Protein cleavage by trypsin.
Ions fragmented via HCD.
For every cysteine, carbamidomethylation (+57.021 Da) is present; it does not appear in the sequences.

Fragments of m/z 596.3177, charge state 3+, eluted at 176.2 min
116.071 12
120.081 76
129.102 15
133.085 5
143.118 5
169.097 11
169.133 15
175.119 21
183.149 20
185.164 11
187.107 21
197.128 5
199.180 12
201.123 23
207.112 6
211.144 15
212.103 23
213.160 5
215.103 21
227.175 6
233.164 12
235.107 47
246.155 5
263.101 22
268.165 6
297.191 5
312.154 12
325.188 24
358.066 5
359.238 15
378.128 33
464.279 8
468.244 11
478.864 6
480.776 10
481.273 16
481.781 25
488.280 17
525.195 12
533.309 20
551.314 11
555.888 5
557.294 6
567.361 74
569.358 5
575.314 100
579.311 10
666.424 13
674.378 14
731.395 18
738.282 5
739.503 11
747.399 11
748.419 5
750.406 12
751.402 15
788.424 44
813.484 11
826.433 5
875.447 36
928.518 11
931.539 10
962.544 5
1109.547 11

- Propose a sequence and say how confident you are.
  VDPVGPLSFSGGVSELAR, probability 0.99

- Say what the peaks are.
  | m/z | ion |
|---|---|
| 120.081 | imm F |
| 169.133 | internal-PV-CO |
| 175.119 | y1 |
| 183.149 | internal-PL-CO |
| 187.107 | a2 |
| 197.128 | internal-PV |
| 201.123 | internal-LS |
| 207.112 | internal-SF-CO |
| 211.144 | internal-PL |
| 215.103 | b2 |
| 235.107 | internal-SF |
| 246.155 | y2 |
| 268.165 | internal-GPL |
| 312.154 | b3 |
| 359.238 | y3 |
| 468.244 | b5 |
| 488.280 | y4 |
| 551.314 | internal-PVGPLS |
| 557.294 | y5-H2O |
| 575.314 | y5 |
| 674.378 | y6 |
| 731.395 | y7 |
| 747.399 | b8-H2O |
| 788.424 | y8 |
| 875.447 | y9 |
| 1109.547 | y11 |

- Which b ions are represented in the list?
  b2, b3 and b5.

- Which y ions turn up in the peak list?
  y1, y2, y3, y4, y5, y6, y7, y8, y9 and y11.